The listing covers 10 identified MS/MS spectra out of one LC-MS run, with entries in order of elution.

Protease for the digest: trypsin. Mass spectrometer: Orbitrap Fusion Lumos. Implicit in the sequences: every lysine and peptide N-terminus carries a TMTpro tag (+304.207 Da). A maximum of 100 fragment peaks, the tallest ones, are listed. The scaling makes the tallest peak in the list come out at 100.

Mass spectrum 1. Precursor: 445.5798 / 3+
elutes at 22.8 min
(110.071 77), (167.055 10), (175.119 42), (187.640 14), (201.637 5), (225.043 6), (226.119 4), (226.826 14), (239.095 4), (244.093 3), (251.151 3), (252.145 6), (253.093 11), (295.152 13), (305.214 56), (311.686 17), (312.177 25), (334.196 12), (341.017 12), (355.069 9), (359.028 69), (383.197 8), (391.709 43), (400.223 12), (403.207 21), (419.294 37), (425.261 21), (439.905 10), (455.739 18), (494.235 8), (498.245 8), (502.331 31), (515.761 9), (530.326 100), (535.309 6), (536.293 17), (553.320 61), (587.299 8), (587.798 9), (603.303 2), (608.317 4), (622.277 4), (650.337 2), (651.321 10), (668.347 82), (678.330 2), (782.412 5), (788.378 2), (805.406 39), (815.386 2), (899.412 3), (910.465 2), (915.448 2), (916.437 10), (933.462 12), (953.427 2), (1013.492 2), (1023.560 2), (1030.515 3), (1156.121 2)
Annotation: 110.07 = immonium H, 175.12 = y1, 244.09 = int. DQ, 251.15 = int. LH, 253.09 = int. HD, 295.15 = y2-NH3, 305.21 = cleaved tag, 312.18 = y2, 334.20 = b3++, 383.20 = b4-NH3++, 391.71 = b4++, 403.21 = y6++, 425.26 = y3, 439.91 = precursor-NH3+++, 455.74 = b5++, 494.24 = int. HDQL, 502.33 = a2, 530.33 = b2, 535.31 = y4-H2O, 536.29 = y4-NH3, 553.32 = y4, 650.34 = y5-H2O, 651.32 = y5-NH3, 668.35 = y5, 782.41 = b4, 788.38 = y6-NH3, 805.41 = y6, 910.47 = b5, 915.45 = y7-H2O, 916.44 = y7-NH3, 933.46 = y7, 1023.56 = b6
Rank 1: PQHDQLHR, probability 99%

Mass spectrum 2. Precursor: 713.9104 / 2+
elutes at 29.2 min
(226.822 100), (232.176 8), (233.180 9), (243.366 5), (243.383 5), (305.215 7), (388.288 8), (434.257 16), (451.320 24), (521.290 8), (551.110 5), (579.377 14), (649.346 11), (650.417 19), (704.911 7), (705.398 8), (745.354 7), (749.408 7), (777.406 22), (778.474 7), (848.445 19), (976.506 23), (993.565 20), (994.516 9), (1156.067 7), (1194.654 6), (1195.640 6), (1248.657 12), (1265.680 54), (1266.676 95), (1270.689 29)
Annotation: 305.22 = cleaved tag, 434.26 = b1, 451.32 = y1, 521.29 = b2, 579.38 = y2, 649.35 = b3, 650.42 = y3, 704.91 = precursor-H2O++, 705.40 = precursor-NH3++, 749.41 = a4, 777.41 = b4, 778.47 = y4, 848.45 = b5, 976.51 = b6, 993.57 = y6
Rank 1: ESQQAQK, probability 99%

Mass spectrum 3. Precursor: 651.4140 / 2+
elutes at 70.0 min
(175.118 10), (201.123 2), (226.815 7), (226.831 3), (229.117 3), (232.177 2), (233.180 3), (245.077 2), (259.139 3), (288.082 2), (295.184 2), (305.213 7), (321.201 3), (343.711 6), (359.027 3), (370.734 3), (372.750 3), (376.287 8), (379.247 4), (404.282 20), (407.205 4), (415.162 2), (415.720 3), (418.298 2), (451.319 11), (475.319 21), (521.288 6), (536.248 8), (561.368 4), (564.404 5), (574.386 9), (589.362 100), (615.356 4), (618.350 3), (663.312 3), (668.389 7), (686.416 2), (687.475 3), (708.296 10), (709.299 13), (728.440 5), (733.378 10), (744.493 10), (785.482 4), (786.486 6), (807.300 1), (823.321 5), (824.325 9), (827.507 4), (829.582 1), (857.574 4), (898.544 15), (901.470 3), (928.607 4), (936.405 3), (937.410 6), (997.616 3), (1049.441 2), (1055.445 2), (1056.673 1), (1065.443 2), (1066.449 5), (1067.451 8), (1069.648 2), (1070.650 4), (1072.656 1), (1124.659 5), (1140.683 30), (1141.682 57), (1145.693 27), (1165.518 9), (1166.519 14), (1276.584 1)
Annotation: 175.12 = y1, 305.21 = cleaved tag, 376.29 = a1, 404.28 = b1, 475.32 = b2, 574.39 = b3, 615.36 = y6, 687.48 = b4, 728.44 = y7, 744.49 = b5, 827.51 = y8, 829.58 = a6, 857.57 = b6, 898.54 = y9, 928.61 = b7, 1056.67 = b8
Rank 1: VAVLGLAQAR, probability 99%
Probable co-eluting peptide: VANPVVELDGDEMTR, 3+, precursor 650.34. Ions: 407.21 = y3, 536.25 = y4, 589.36 = b3, 686.42 = b4, 708.30 = y6, 785.48 = b5, 823.32 = y7, 936.41 = y8, 1065.44 = y9

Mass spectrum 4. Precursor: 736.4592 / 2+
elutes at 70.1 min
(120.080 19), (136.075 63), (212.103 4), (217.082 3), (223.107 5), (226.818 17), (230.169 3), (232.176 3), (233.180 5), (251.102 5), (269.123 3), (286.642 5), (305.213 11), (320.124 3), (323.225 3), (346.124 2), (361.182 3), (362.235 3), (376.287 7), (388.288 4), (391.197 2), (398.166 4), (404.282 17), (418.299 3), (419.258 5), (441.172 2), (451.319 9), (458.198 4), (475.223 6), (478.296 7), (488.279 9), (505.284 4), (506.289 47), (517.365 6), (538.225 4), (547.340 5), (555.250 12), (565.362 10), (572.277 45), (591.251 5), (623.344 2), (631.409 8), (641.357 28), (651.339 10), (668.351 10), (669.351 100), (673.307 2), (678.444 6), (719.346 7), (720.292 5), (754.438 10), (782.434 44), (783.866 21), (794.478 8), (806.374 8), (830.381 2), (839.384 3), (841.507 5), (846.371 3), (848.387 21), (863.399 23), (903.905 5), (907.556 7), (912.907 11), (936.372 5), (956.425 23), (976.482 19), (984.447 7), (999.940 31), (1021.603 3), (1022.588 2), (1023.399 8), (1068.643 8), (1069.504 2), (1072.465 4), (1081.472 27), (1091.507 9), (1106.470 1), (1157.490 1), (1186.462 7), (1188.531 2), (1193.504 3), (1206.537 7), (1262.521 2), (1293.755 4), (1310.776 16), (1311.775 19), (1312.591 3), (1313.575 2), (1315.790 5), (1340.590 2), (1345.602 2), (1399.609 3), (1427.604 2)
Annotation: 136.08 = immonium Y, 305.21 = cleaved tag, 376.29 = a1, 404.28 = b1, 451.32 = y1, 517.37 = b2, 565.36 = y2, 631.41 = b3, 678.44 = y3, 794.48 = b4, 841.51 = y4, 907.56 = b5, 1021.60 = b6, 1068.64 = y6
Rank 1: VINYLNK, probability 99%
Probable co-eluting peptide: GGSYIYSSEEGFRDDIGSFPNGER, 4+, precursor 736.60. Ions: 361.18 = y3, 419.26 = b2, 475.22 = y4, 506.29 = b3, 572.28 = y5, 669.35 = b4, 719.35 = y6, 782.43 = b5, 806.37 = y7, 863.40 = y8, 976.48 = y9, 1091.51 = y10, 1206.54 = y11

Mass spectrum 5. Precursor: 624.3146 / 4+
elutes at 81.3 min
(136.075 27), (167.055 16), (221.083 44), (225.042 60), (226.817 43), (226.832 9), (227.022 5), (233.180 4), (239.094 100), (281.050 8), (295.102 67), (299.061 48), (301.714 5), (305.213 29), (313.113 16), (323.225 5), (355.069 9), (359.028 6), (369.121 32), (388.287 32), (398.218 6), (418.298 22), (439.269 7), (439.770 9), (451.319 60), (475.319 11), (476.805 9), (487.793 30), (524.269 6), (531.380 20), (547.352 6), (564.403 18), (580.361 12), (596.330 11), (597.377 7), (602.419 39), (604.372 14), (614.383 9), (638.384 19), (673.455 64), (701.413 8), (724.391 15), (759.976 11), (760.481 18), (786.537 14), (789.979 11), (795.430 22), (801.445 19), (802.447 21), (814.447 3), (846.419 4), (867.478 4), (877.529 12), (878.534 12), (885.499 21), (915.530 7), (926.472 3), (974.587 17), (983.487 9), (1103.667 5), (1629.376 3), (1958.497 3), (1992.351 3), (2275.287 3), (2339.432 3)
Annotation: 136.08 = immonium Y, 305.21 = cleaved tag, 451.32 = y1, 596.33 = b3, 614.38 = y2, 701.41 = y3, 724.39 = b5, 795.43 = b6, 885.50 = y5, 926.47 = b7, 983.49 = b8
Rank 1: GSFAGAMGYGQFMPSSYK, probability 99%
Probable co-eluting peptide: LIAALEGNKPPSLEK, 4+, precursor 623.89. Ions: 531.38 = b2, 580.36 = y2, 602.42 = b3, 673.46 = b4, 786.54 = b5, 877.53 = y5, 974.59 = y6

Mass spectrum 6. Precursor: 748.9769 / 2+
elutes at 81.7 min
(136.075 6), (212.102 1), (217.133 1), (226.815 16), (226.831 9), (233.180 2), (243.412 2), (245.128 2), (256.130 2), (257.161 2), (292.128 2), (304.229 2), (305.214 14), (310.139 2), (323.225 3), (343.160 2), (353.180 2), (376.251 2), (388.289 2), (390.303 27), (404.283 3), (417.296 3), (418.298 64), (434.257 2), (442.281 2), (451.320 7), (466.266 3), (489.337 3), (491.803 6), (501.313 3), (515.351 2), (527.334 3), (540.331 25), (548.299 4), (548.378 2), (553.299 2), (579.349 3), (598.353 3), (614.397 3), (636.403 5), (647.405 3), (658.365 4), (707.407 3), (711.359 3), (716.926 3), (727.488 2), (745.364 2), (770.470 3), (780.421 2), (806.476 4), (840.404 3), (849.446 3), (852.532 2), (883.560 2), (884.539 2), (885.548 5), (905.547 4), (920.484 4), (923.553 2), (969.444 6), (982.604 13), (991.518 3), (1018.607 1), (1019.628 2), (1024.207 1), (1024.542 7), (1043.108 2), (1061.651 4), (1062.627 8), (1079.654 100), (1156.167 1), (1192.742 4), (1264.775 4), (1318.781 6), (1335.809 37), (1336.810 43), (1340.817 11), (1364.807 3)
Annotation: 256.13 = int. PGT, 257.16 = y2-NH3, 305.21 = cleaved tag, 353.18 = int. PPGT, 390.30 = a1, 418.30 = b1, 466.27 = int. PPGTI, 491.80 = y10++, 501.31 = y5, 515.35 = b2, 540.33 = y11++, 579.35 = int. PPGTII, 614.40 = y6, 727.49 = y7, 770.47 = b5, 883.56 = b6, 885.55 = y9, 982.60 = y10, 1061.65 = y11-H2O, 1062.63 = y11-NH3, 1079.65 = y11
Rank 1: LPPGTIIGAVVR, probability 99%

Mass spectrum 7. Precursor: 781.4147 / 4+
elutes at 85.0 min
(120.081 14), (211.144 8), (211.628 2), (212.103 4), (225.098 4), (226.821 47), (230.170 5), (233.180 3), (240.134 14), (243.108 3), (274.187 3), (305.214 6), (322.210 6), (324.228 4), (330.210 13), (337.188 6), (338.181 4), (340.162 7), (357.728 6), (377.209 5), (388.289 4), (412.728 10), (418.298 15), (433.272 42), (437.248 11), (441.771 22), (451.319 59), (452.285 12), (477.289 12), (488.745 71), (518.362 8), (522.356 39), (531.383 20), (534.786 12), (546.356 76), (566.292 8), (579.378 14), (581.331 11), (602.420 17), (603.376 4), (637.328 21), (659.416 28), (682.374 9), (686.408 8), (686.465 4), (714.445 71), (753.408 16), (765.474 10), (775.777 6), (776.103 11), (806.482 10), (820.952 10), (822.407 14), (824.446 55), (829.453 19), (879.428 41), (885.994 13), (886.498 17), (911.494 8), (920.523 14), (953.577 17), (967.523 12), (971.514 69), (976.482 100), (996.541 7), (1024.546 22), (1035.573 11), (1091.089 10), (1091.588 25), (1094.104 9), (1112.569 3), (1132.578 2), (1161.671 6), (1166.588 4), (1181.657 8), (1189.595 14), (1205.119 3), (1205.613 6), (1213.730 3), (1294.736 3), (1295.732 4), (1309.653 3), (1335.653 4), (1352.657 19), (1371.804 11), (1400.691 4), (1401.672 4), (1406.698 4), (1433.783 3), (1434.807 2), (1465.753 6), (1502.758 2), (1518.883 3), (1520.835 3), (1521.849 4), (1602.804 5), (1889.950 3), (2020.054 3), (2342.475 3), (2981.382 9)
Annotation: 120.08 = immonium F, 211.14 = int. IP, 212.10 = int. PGG, 225.10 = int. SH, 240.13 = int. APA, 243.11 = int. GGQ, 274.19 = y2, 305.21 = cleaved tag, 337.19 = int. PAPA, 338.18 = int. SHL, 340.16 = int. PGGQ, 433.27 = b1, 437.25 = y3, 488.75 = y9++, 518.36 = a2, 546.36 = b2, 566.29 = y4, 637.33 = y5, 714.45 = b4, 822.41 = y7, 829.45 = b13++, 879.43 = y8, 885.99 = b14++, 886.50 = b14++ M+1, 953.58 = b7, 967.52 = b15++, 976.48 = y9, 1024.55 = b17++, 1132.58 = y11, 1189.60 = y12, 1213.73 = b9, 1352.66 = y13, 1465.75 = y14, 1520.84 = b12, 1521.85 = b12 M+1, 1602.80 = y15
Rank 1: QIPAPAALFGYSHLYGGVPGGQAEYVR, probability 99%
Probable co-eluting peptide: FETAAFPIIQNFHAK, 3+, precursor 781.44. Ions: 451.32 = y1, 522.36 = y2, 659.42 = y3, 682.37 = b3, 753.41 = b4, 806.48 = y4, 824.45 = b5, 920.52 = y5, 971.51 = b6, 1161.67 = y7, 1181.66 = b8, 1294.74 = b9, 1371.80 = y9

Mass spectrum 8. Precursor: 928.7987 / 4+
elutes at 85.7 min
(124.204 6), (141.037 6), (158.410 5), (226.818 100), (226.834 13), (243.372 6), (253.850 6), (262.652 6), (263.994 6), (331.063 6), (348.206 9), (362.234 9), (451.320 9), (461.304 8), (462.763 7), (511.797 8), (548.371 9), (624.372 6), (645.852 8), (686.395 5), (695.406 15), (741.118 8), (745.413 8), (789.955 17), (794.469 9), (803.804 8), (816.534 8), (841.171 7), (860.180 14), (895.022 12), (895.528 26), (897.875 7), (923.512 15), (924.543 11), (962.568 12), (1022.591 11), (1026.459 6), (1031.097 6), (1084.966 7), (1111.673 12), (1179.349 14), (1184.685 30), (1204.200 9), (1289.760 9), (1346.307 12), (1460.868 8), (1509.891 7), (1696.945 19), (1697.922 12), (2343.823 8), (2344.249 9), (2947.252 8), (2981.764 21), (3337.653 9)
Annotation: 362.23 = b1, 461.30 = b2, 624.37 = b3, 695.41 = b4, 741.12 = y19+++, 789.96 = y16++, 794.47 = b5, 895.02 = y18++, 895.53 = y18++ M+1, 923.51 = b6, 924.54 = precursor-NH3++++, 962.57 = b13++, 1022.59 = b7, 1204.20 = y21++, 2981.76 = b24-H2O
Rank 1: GVYAVEVLGLGEKPLPGVANIGTRPTVAGIR, probability 90%

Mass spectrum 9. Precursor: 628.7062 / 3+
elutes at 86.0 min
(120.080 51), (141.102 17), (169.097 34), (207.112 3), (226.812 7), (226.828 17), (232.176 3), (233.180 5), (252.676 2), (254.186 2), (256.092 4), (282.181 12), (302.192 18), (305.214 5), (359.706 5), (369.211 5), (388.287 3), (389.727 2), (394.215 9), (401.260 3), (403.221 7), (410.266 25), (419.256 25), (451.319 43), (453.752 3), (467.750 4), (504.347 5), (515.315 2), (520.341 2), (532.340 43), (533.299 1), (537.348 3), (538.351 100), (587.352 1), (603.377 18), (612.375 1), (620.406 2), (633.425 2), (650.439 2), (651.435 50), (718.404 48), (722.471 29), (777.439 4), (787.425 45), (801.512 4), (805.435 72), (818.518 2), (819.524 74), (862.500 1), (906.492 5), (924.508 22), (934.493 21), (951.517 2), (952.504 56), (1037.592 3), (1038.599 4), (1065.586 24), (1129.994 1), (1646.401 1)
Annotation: 120.08 = immonium F, 141.10 = int. PA-CO, 169.10 = int. PA, 282.18 = int. LPA, 305.21 = cleaved tag, 369.21 = int. PALS, 401.26 = y5-H2O++, 410.27 = y5++, 419.26 = b1, 451.32 = y1, 504.35 = a2, 515.32 = b2-NH3, 520.34 = y2-H2O, 532.34 = b2, 538.35 = y2, 603.38 = b3, 633.43 = y3-H2O, 651.44 = y3, 718.40 = b4, 722.47 = y4, 777.44 = a5, 787.43 = b5-H2O, 801.51 = y5-H2O, 805.44 = b5, 819.52 = y5, 924.51 = a6, 934.49 = b6-H2O, 952.50 = b6, 1037.59 = a7, 1038.60 = a7 M+1, 1065.59 = b7
Rank 1: NIADSFLPALSK, probability 99%

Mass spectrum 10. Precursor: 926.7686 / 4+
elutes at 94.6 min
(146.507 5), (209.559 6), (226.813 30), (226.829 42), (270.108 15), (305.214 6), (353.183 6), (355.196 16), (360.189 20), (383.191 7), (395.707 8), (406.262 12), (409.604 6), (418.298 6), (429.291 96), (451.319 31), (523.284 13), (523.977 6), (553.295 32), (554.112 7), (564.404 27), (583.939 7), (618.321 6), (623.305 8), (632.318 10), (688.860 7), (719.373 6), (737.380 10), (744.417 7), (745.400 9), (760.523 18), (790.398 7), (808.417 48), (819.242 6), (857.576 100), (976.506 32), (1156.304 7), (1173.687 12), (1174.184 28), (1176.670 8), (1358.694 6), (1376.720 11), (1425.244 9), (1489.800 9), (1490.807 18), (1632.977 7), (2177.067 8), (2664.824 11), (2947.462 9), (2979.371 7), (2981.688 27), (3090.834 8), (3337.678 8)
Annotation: 270.11 = int. PDG, 305.21 = cleaved tag, 353.18 = int. PSAP, 355.20 = int. GLPS, 383.19 = int. PDGL, 406.26 = b1, 429.29 = y5++, 451.32 = y1, 553.30 = b2, 564.40 = y2, 719.37 = b4-H2O, 737.38 = b4, 744.42 = b5-CH4SO, 760.52 = y4, 808.42 = b5, 857.58 = y5, 976.51 = b7, 1173.69 = y19++, 1174.18 = y19++ M+1, 1358.69 = b11
Rank 1: TM(+15.99)PSAPAPDGLPSETQIAQSLAHLLPPVLK, probability 90%